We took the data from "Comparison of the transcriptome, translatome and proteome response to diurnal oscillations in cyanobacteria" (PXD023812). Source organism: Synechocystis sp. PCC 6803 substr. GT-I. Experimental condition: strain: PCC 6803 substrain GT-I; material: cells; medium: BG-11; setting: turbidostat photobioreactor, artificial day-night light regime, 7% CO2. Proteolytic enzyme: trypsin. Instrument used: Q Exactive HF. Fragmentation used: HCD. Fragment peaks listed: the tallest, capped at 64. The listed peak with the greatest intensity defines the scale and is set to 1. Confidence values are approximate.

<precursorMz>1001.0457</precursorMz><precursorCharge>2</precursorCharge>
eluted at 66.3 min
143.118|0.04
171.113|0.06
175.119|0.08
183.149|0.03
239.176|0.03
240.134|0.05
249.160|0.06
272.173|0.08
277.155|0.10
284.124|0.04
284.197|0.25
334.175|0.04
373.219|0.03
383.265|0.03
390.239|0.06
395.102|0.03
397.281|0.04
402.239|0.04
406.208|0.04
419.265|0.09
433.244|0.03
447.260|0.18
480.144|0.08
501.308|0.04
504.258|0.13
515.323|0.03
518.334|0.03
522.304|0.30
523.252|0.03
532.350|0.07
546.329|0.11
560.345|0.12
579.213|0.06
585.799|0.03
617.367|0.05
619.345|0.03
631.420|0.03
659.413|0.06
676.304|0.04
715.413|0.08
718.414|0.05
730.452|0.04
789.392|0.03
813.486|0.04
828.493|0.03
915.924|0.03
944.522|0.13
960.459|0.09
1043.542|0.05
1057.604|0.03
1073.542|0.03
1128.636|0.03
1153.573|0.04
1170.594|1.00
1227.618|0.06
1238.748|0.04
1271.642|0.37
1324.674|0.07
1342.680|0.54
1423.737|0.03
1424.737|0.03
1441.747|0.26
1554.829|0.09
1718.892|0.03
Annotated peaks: 175.119 -> y1+ +R | 272.173 -> y2+ +P | 373.219 -> y3+ +T | 504.258 -> y4+ +M | 676.304 -> y6+ +GD | 789.392 -> y7+ +L | 960.459 -> y9+ +GN | 1073.542 -> y10+ +I | 1170.594 -> y11+ +P | 585.799 -> y11++ | 1271.642 -> y12+ +T | 1342.680 -> y13+ +A | 1441.747 -> y14+ +V | 1554.829 -> y15+ +L | 171.113 -> b2+ +GI | 284.197 -> b3+ +L | 447.260 -> b4+ +Y | 560.345 -> b5+ +L | 659.413 -> b6+ +V | 730.452 -> b7+ +A | 1153.573 -> y11-NH3+ | 1324.674 -> y13-H2O+ | 1423.737 -> y14-H2O+ | 813.486 -> b8-H2O+ | 143.118 -> a2+ | 419.265 -> a4+ | 532.350 -> a5+ | 631.420 -> a6+ | 249.160 -> LY-CO internal | 277.155 -> LY internal | 390.239 -> ILY internal | 1424.737 -> y14-H2O+ isotope
Candidates:
  GILYLVATPIGNLGDMTPR, probability 99%
Modified residues: none; Chemical formula: C90H149N23O26S; Precursor mass error: +0.2 ppm; Intensity explained: 71%; Backbone bonds with an ion: 15 of 18; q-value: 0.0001; From protein: Ribosomal RNA small subunit methyltransferase I (rsmI, P74038); Protein positions: 2-20; Protein's organism: Synechocystis sp.